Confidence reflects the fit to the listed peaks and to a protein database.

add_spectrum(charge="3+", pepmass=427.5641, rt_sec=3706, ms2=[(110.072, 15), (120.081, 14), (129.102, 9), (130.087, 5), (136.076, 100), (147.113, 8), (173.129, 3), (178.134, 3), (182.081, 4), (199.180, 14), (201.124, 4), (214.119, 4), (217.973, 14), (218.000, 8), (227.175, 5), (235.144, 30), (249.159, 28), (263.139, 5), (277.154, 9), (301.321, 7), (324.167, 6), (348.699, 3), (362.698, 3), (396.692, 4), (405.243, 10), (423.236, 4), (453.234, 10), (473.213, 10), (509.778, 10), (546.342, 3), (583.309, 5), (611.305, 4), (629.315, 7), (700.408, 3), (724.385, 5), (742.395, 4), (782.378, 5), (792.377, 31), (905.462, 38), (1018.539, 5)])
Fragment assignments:
182.081: y1 +Y
473.213: y4 +PGH
629.315: y5 +R
792.377: y6 +Y
396.692: y6 2+
905.462: y7 +L
453.234: y7 2+
1018.539: y8 +L
509.778: y8 2+
263.139: b2 +VY
235.144: a2
199.180: LL-CO internal
227.175: LL internal
249.159: YL-CO internal
277.154: YL internal
546.342: LLYR internal
110.072: immonium H
136.076: immonium Y
First choice: VYLLYRPGHY
ID confidence: confident, 99%
Mods: none
Calculated monoisotopic mass: 1279.6713 Da
Precursor mass error: -0.7 ppm
Cleavages seen: 6 of 9
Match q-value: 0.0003
Protein: Ubiquitin thioesterase OTUB1 (Otub1, Q7TQI3)
Species: Mus musculus
Neutral mass: 1279.670 Da
Peptide ends: one end was not made by the enzyme

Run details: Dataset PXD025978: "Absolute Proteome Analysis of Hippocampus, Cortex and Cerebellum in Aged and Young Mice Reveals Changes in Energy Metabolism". The sample comes from Mus musculus. Recorded for this sample: strain: C57BL/10J; extract: SDS lysate, MED FASP LysC and trypsin digest. The protease here was trypsin. Tandem mass spectra were obtained on Q Exactive HF by means of HCD fragmentation.